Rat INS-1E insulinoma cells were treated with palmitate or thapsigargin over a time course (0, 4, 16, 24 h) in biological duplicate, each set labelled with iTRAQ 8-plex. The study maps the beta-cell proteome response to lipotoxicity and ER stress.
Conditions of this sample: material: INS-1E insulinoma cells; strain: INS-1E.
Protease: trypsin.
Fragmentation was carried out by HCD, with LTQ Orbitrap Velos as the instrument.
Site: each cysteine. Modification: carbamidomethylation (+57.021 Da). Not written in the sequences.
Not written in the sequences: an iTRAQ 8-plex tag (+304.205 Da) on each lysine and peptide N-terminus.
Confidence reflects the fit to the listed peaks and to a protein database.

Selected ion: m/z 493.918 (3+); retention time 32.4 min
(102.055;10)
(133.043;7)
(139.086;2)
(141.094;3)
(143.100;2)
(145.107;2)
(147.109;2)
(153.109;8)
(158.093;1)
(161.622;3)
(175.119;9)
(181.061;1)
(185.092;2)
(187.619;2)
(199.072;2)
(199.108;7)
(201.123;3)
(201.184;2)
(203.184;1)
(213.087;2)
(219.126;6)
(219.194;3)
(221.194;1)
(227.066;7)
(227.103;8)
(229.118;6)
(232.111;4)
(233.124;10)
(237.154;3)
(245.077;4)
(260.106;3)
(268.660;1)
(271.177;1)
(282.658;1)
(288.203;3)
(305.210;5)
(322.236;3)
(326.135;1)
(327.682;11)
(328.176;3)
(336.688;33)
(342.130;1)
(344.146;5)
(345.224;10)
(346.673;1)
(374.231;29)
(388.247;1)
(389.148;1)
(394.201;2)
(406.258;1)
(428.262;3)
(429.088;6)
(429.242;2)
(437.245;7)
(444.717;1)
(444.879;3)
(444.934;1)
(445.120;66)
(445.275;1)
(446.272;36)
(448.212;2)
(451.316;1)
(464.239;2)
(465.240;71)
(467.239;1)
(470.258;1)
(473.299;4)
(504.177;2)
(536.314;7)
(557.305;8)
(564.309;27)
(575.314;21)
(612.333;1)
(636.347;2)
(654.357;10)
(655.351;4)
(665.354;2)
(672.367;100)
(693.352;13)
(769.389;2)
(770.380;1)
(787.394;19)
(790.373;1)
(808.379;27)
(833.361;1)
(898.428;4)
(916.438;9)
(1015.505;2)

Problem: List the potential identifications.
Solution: CVEDPETGLR - near certain, 99%

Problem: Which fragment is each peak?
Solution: y_6 at 672.37, b_1 at 465.24, y_4 at 446.27, y_6^2+ at 336.69, b_2 at 564.31, b_4 at 808.38, y_5 at 575.31, y_7 at 787.39, b_3 at 693.35, y_6-H2O^2+ at 327.68, imm. E at 102.06, y_3 at 345.22, y_6-H2O at 654.36, y_1 at 175.12, y_8 at 916.44, y_5-H2O at 557.31, PE internal at 227.10, a_2 at 536.31, imm. C(cam) at 133.04, a_1 at 437.25, ED-H2O internal at 227.07, PE-CO internal at 199.11, VE internal at 229.12, cleaved tag at 305.21, VED internal at 344.15, y_6-H2O isotope at 655.35, ED internal at 245.08, y_8-H2O at 898.43, y_4-H2O at 428.26, y_2 at 288.20, y_6-NH3^2+ at 328.18, VE-CO internal at 201.12, DP-CO internal at 185.09, y_4-NH3 at 429.24, a_3 at 665.35, y_9 at 1015.51, DP internal at 213.09, y_7-H2O at 769.39, y_7^2+ at 394.20, b_4-H2O at 790.37, y_1-NH3 at 158.09, y_7-H2O isotope at 770.38, VED-H2O internal at 326.14, y_2-NH3 at 271.18, EDP internal at 342.13

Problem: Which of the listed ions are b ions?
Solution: b1, b2, b3 and b4.

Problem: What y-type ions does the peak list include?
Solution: y1, y2, y3, y4, y5, y6, y7, y8 and y9.